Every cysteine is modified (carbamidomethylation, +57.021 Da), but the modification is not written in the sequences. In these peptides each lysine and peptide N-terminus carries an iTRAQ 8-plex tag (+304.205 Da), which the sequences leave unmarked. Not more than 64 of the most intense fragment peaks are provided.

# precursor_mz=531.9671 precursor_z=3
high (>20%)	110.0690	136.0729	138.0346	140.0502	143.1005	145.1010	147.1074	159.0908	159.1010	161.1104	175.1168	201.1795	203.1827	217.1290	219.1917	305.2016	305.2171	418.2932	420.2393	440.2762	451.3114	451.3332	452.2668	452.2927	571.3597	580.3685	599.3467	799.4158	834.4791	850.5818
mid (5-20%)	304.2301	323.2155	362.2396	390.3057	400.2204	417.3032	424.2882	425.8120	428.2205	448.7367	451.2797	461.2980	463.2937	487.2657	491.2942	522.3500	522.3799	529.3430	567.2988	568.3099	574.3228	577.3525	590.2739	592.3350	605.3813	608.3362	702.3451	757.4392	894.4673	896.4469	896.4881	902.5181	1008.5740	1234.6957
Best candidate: FFVPPSQQSPR, very likely, 90%
Formula: C67[13C]7H112N19[15N]O19; Intensity explained: 14%; Precursor neutral mass: 1592.879 Da; Order taken from the database: F1-F2, S6-Q7, Q8-P10
Peaks accounted for: 175.1168 y1, 487.2657 y4, 702.3451 y6, 799.4158 y7, 896.4469 y8, 448.7367 y8++, 599.3467 b2, 424.2882 a1, 571.3597 a2

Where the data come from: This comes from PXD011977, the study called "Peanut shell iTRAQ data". Sampled organism(s): Arachis hypogaea. Digestion of the proteins employed trypsin. Acquisition was done on TripleTOF 5600.